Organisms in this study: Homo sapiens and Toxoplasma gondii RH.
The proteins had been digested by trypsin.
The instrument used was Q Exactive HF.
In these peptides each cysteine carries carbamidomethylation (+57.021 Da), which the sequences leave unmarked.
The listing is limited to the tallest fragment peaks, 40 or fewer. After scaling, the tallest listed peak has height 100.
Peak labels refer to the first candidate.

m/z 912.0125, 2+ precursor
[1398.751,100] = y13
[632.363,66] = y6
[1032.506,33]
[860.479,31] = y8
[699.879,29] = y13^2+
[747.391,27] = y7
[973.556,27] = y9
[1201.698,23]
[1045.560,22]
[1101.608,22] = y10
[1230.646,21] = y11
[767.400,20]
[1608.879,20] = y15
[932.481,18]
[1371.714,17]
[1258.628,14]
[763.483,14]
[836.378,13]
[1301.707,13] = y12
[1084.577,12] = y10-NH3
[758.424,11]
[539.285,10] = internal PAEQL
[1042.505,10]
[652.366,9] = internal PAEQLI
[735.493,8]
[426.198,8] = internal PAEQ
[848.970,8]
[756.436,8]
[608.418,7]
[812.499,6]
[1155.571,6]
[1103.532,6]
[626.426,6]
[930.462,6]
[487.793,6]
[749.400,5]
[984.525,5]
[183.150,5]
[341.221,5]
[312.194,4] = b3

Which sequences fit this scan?
* TLPLPAEQLIDPSSLTK 0.99

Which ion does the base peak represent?
m/z 1398.751, ion y13, the last 13 residues (PAEQLIDPSSLTK), charge 1+.

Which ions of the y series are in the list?
y6, y7, y8, y9, y10, y11, y12, y13 and y15.